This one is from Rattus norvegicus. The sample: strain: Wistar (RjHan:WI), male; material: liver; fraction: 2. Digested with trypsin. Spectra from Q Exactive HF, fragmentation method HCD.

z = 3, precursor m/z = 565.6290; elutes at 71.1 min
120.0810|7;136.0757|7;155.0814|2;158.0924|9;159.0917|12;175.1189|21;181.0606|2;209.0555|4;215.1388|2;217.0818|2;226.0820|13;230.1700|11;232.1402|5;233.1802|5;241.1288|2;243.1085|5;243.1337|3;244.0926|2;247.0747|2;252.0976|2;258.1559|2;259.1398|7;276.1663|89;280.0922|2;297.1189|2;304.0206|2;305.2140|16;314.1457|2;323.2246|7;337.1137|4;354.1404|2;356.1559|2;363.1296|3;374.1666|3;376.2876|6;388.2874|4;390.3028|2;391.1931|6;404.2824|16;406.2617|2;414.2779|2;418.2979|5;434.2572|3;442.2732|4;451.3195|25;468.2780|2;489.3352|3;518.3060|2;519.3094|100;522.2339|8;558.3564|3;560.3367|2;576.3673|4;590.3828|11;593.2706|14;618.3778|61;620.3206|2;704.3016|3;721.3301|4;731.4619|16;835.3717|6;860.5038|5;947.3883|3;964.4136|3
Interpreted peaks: b2 (519.31); y2 (276.17); b3 (618.38); y1 (175.12); b1 (404.28); intact tag (305.21); b4 (731.46); y5 (593.27); int(EN-H2O) (226.08); a3 (590.38); y1-NH3 (158.09); y4 (522.23); y2-NH3 (259.14); y3 (391.19); y7 (835.37); a1 (376.29); int(NQ) (243.11); b5 (860.50); y6 (721.33); y6-NH3 (704.30); y8-NH3 (947.39); y3-NH3 (374.17); y8 (964.41); int(LE) (243.13); int(DT) (217.08); int(NQA) (314.15); int(LE-CO) (215.14); int(EN) (244.09); y2-H2O (258.16); int(MD) (247.07)
Possible sequences:
- (tmtpro)-VDVLENQAMDTR (prob. 99%)
PTMs: a TMTpro tag on the N-terminus; Molecular formula: C64[13C]7H120N18[15N]2O25S; Error: +1.3 ppm; Cleavages seen: 11 of 11; Observed mass: 1693.865 Da